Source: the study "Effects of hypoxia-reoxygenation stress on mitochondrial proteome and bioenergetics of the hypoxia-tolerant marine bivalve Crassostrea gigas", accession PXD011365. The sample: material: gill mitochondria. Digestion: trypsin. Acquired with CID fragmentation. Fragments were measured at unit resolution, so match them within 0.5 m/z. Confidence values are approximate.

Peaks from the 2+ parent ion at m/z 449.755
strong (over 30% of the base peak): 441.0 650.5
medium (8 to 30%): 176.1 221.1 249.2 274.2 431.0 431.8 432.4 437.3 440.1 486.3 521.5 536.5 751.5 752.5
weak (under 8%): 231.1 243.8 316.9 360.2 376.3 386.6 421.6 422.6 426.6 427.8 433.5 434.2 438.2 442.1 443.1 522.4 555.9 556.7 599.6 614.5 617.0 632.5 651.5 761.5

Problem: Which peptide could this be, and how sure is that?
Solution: FTEFKVK
Reliability: very likely, 95%

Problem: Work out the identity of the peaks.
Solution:
mz,ion
221.1,a2
231.1,b2-H2O
249.2,b2
360.2,b3-H2O
376.3,y6++
441.0,parent-H2O++
521.5,y4
522.4,y4 isotope
632.5,y5-H2O
650.5,y5
651.5,y5 isotope
751.5,y6

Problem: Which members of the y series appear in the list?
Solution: y4, y5 and y6.

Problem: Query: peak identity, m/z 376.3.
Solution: That's y6++ at m/z 376.3, in other words the last 6 residues (TEFKVK), charge 2+.